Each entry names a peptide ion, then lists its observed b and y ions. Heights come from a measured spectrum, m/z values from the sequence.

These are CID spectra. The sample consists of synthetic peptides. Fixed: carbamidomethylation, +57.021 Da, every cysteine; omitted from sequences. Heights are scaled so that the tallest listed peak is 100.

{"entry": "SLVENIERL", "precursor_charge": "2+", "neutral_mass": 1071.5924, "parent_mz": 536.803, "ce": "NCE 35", "data": [[201.123, 14, "b2"], [288.203, 11, "y2"], [300.192, 9, "b3"], [417.246, 22, "y3"], [429.234, 6, "b4"], [436.745, 24, "y7++"], [471.256, 100, "b8++"], [530.330, 6, "y4"], [644.373, 19, "y5"], [656.361, 7, "b6"], [773.415, 29, "y6"], [785.404, 4, "b7"], [872.484, 26, "y7"], [941.505, 4, "b8"]]}

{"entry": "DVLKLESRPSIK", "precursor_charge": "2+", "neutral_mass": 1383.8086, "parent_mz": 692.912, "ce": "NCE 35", "data": [[215.103, 17, "b2"], [260.197, 9, "y2"], [328.187, 17, "b3"], [344.211, 2, "y6++"], [347.229, 3, "y3"], [393.224, 2, "b7++"], [408.732, 5, "y7++"], [444.282, 39, "y4"], [456.282, 8, "b4"], [465.274, 18, "y8++"], [471.274, 21, "b8++"], [519.801, 5, "b9++"], [529.322, 36, "y9++"], [563.317, 21, "b10++"], [569.366, 29, "b5"], [585.864, 56, "y10++"], [600.383, 24, "y5"], [619.859, 17, "b11++"], [635.398, 62, "y11++"], [687.415, 29, "y6"], [698.408, 8, "b6"], [785.440, 5, "b7"], [816.457, 74, "y7"], [929.541, 100, "y8"], [941.541, 50, "b8"], [1057.636, 24, "y9"], [1125.626, 44, "b10"], [1170.720, 8, "y10"], [1238.710, 20, "b11"]]}

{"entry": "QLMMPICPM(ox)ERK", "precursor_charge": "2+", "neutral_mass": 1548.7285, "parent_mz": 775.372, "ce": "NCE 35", "data": [[242.150, 6, "b2"], [303.214, 4, "y2"], [373.190, 24, "b3"], [418.691, 1, "y6++"], [432.257, 2, "y3"], [475.233, 1, "y7++"], [504.231, 10, "b4"], [523.760, 27, "y8++"], [589.280, 12, "y9++"], [601.284, 2, "b5"], [654.800, 19, "y10++"], [676.345, 21, "y5"], [702.319, 6, "b11++"], [711.342, 20, "y11++"], [714.368, 6, "b6"], [836.375, 21, "y6"], [874.398, 4, "b7"], [949.459, 4, "y7"], [1046.512, 100, "y8"], [1177.553, 20, "y9"], [1247.529, 3, "b10"], [1308.593, 8, "y10"]]}

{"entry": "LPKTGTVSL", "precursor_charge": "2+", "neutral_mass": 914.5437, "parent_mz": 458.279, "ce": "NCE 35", "data": [[132.102, 1, "y1"], [211.144, 5, "b2"], [219.134, 22, "y2"], [318.202, 2, "y3"], [339.239, 3, "b3"], [392.732, 15, "b8++"], [401.737, 100, "y8++"], [440.287, 5, "b4"], [577.319, 4, "y6"], [598.356, 3, "b6"], [697.424, 32, "b7"], [705.414, 21, "y7"], [784.456, 8, "b8"], [802.467, 24, "y8"]]}

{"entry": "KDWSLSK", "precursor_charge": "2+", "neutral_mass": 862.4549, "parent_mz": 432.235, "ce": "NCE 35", "data": [[147.113, 29, "y1"], [217.634, 1, "y4++"], [234.145, 10, "y2"], [244.129, 5, "b2"], [310.674, 1, "y5++"], [315.666, 1, "b5++"], [347.229, 4, "y3"], [368.187, 1, "y6++"], [517.241, 2, "b4"], [620.340, 37, "y5"], [630.325, 10, "b5"], [717.357, 27, "b6"], [735.367, 100, "y6"]]}

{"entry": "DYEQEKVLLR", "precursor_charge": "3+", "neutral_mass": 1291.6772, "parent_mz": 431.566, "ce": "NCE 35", "data": [[201.147, 1, "y3++"], [250.681, 30, "y4++"], [279.098, 10, "b2"], [288.203, 7, "y2"], [314.729, 2, "y5++"], [379.250, 2, "y6++"], [397.172, 3, "b6++"], [401.287, 12, "y3"], [408.140, 1, "b3"], [443.279, 4, "y7++"], [500.355, 5, "y4"], [507.801, 100, "y8++"], [589.332, 3, "y9++"], [665.241, 1, "b5"], [793.336, 2, "b6"]]}

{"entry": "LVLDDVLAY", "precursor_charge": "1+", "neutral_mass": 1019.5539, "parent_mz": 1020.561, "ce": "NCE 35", "data": [[441.271, 5, "b4"], [556.298, 10, "b5"], [655.366, 33, "b6"], [695.325, 3, "y6"], [768.450, 41, "b7"], [808.409, 4, "y7"], [839.487, 100, "b8"]]}

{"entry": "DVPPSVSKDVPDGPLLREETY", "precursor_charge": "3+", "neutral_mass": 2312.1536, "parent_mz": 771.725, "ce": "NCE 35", "data": [[645.322, 37, "y11++"], [694.856, 50, "y12++"], [1001.510, 37, "y18++"], [1016.023, 12, "b19++"], [1050.036, 100, "y19++"], [1066.547, 50, "b20++"]]}

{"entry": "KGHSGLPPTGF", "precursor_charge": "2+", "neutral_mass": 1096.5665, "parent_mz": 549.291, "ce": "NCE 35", "data": [[166.086, 3, "y1"], [186.124, 2, "b2"], [223.108, 5, "y2"], [290.664, 1, "b6++"], [323.183, 4, "b3"], [324.155, 1, "y3"], [339.190, 2, "b7++"], [410.215, 3, "b4"], [421.208, 7, "y4"], [438.240, 21, "b9++"], [456.732, 2, "y9++"], [466.751, 32, "b10++"], [467.236, 8, "b5"], [485.243, 7, "y10++"], [518.261, 100, "y5"], [580.320, 78, "b6"], [677.373, 8, "b7"], [688.366, 2, "y7"], [774.426, 1, "b8"], [775.398, 3, "y8"], [875.473, 4, "b9"], [912.457, 1, "y9"], [932.495, 4, "b10"], [969.479, 1, "y10"]]}

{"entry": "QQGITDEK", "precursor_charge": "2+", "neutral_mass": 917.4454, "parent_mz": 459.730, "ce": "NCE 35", "data": [[147.113, 3, "y1"], [257.124, 3, "b2"], [276.155, 25, "y2"], [314.146, 2, "b3"], [331.671, 5, "y6++"], [391.182, 12, "y3"], [395.701, 3, "y7++"], [427.230, 5, "b4"], [492.230, 100, "y4"], [528.278, 5, "b5"], [605.314, 3, "y5"], [643.305, 14, "b6"], [662.336, 22, "y6"], [772.347, 3, "b7"]]}

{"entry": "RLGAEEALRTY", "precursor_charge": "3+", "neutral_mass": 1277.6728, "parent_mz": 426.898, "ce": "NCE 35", "data": [[135.600, 11, "b2++"], [182.081, 34, "y1"], [264.150, 5, "b5++"], [270.192, 4, "b2"], [276.661, 6, "y4++"], [283.129, 11, "y2"], [312.179, 16, "y5++"], [327.214, 5, "b3"], [328.672, 16, "b6++"], [364.190, 52, "b7++"], [376.701, 8, "y6++"], [398.251, 12, "b4"], [420.732, 100, "b8++"], [439.230, 24, "y3"], [441.222, 2, "y7++"], [476.740, 1, "y8++"], [498.783, 27, "b9++"], [505.251, 1, "y9++"], [527.294, 17, "b5"], [549.307, 35, "b10++"], [552.314, 36, "y4"], [623.351, 16, "y5"], [656.336, 14, "b6"], [727.373, 9, "b7"], [752.394, 2, "y6"]]}

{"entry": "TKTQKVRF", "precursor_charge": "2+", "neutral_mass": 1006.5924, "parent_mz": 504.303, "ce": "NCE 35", "data": [[230.150, 30, "b2"], [322.187, 11, "y2"], [331.198, 3, "b3"], [389.732, 25, "y6++"], [421.256, 48, "y3"], [453.780, 11, "y7++"], [459.256, 5, "b4"], [549.351, 14, "y4"], [587.351, 3, "b5"], [677.409, 34, "y5"], [686.420, 7, "b6"], [778.457, 100, "y6"], [842.521, 3, "b7"]]}